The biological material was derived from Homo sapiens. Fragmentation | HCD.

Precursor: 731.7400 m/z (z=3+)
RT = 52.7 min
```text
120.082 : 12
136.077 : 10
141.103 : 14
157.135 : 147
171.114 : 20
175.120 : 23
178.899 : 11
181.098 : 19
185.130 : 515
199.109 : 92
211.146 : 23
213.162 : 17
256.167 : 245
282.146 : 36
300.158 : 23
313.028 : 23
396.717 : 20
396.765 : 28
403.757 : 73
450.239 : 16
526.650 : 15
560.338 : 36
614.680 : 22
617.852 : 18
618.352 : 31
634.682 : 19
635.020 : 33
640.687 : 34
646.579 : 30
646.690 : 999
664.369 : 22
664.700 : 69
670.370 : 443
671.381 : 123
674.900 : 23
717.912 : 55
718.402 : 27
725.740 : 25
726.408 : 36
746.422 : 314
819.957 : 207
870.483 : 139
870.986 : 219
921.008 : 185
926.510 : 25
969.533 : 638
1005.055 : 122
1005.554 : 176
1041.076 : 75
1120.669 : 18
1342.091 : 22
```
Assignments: {"175.12": "y_1", "403.76": "y_7^2+", "560.34": "y_10^2+", "617.85": "y_11^2+", "717.91": "y_13^2+", "746.42": "y_14^2+", "819.96": "y_15^2+", "870.48": "y_16^2+", "921.01": "y_17^2+", "969.53": "y_18^2+", "646.69": "y_18^3+", "1005.06": "y_19^2+", "670.37": "y_19^3+", "185.13": "b_2", "256.17": "b_3", "157.14": "a_2", "725.74": "parent-H2O^3+", "171.11": "int. PT-CO", "181.10": "int. PT-H2O", "199.11": "int. PT", "211.15": "int. PL", "282.15": "int. PTT-H2O", "300.16": "int. PTT", "120.08": "imm F", "870.99": "y_16^2+ 13C", "1005.55": "y_19^2+ 13C"}
Proposed sequence: LAAPTTFGSLDELAPPRPLAR
Match confidence: 90%
Alternatives: none found
Formula: C99H161N27O29; Monoisotopic mass: 2192.1954 Da; Matched intensity: 86%; Bond coverage: 11 of 20; From protein: NUAK family SNF1-like kinase 2 (NUAK2, Q9H093); Position in protein: 515-535; Species: Homo sapiens; Measured neutral mass: 2192.198 Da